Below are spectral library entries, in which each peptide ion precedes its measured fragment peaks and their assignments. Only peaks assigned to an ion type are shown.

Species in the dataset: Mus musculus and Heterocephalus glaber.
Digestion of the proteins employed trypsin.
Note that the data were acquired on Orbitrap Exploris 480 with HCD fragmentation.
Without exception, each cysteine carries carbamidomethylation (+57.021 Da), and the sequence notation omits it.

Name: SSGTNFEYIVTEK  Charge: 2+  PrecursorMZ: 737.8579
120.0813;16.46 (imm F)
129.1022;27.03 (y1-H2O)
147.0767;58.89 (a2)
147.1131;45.17 (y1)
157.0611;49.93 (b2-H2O)
175.0716;46.24 (b2)
214.0822;52.25 (b3-H2O)
258.1445;18.04 (y2-H2O)
276.1560;21.55 (y2)
315.1302;21.03 (b4-H2O)
377.2035;100.00 (y3)
476.2725;55.86 (y4)
589.3568;17.03 (y5)
752.4185;18.59 (y6)
Probability correct: 99%

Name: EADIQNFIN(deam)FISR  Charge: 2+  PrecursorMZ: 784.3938
298.1050;37.53 (b3-H2O)
316.1143;39.68 (b3)
522.3033;75.32 (y4)
637.3245;100.00 (y5)
750.4131;65.88 (y6)
897.4850;48.21 (y7)
1011.5309;61.13 (y8)
1139.5968;36.17 (y9)
Probability correct: 99%